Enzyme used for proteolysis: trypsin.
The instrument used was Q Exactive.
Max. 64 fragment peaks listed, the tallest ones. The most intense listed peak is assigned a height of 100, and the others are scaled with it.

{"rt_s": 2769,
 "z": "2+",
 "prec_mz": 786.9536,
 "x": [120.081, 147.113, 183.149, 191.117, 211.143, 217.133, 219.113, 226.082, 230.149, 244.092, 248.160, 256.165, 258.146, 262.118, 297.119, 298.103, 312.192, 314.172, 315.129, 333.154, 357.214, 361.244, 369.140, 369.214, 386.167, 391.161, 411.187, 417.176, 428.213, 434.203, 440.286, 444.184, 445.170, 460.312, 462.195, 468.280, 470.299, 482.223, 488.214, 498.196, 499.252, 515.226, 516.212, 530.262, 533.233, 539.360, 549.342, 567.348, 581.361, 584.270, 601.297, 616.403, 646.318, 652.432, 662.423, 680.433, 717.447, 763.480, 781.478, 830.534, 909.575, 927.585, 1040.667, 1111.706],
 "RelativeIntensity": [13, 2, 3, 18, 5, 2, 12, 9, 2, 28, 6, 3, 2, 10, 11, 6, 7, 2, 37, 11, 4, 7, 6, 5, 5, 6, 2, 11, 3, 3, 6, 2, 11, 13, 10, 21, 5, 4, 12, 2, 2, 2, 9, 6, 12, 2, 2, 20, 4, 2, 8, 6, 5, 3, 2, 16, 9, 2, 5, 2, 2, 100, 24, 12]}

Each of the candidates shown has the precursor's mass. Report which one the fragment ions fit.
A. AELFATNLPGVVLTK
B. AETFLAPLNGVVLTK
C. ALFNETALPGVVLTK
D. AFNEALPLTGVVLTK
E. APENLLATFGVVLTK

Option D, AFNEALPLTGVVLTK. Matched fragment ions of the b and y series: 6 for A, 5 for B, 5 for C, 15 for D and 8 for E.

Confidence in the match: 0.99
Peak labels:
m/z 120.081: imm. F
m/z 147.113: y1
m/z 183.149: internal LP-CO
m/z 191.117: a2
m/z 211.143: internal LP
m/z 219.113: b2
m/z 226.082: internal NE-H2O
m/z 230.149: y2-H2O
m/z 244.092: internal NE
m/z 248.160: y2
m/z 256.165: internal GVV
m/z 258.146: internal TGV
m/z 262.118: internal FN
m/z 297.119: internal NEA-H2O
m/z 312.192: internal PLT
m/z 314.172: internal EAL
m/z 315.129: internal NEA
m/z 333.154: b3
m/z 357.214: internal TGVV
m/z 361.244: y3
m/z 369.214: internal PLTG
m/z 391.161: internal FNE
m/z 428.213: internal NEAL
m/z 434.203: a4
m/z 444.184: b4-H2O
m/z 445.170: b4-NH3
m/z 460.312: y4
m/z 462.195: b4
m/z 468.280: internal PLTGV
m/z 515.226: b5-H2O
m/z 516.212: b5-NH3
m/z 533.233: b5
m/z 567.348: internal PLTGVV
m/z 616.403: y6
m/z 646.318: b6
m/z 717.447: y7
m/z 830.534: y8
m/z 909.575: y9-H2O
m/z 927.585: y9
m/z 1040.667: y10
m/z 1111.706: y11